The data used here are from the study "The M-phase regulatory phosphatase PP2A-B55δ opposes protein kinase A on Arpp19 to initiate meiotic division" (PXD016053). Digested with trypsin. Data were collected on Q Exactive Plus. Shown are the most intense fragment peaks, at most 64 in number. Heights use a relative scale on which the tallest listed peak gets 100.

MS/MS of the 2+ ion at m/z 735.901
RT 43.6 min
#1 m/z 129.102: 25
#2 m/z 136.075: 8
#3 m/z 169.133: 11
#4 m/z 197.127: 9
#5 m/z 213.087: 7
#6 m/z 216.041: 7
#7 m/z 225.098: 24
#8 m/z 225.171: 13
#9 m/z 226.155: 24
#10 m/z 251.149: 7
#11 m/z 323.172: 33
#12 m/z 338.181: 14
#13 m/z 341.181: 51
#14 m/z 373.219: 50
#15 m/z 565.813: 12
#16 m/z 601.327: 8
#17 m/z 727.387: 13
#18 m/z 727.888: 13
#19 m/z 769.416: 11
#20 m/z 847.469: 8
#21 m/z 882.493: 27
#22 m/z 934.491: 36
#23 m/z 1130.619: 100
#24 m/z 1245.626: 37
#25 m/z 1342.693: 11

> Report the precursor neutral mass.
The expression (m/z − 1.00728) × 2 evaluates to 1469.787 Da.

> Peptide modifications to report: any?
No modification to report.

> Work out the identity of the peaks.
y3 +TPR = 373.22, y5 +LD = 601.33, y7 +FV = 847.47, y8 +S = 934.49, y10 +PV = 1130.62, y10++ = 565.81, y11 +D = 1245.63, y12 +P = 1342.69, b2 +KP = 226.16, b3 +D = 341.18, b3-H2O = 323.17, parent-NH3++ = 727.39, int(PV-CO) = 169.13, int(PV) = 197.13, int(PD) = 213.09, parent-NH3++ 13C = 727.89

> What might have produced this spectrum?
1. KPDPVSFVLDTPR (0.99)

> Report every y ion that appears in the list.
y3, y5, y7, y8, y10, y11 and y12.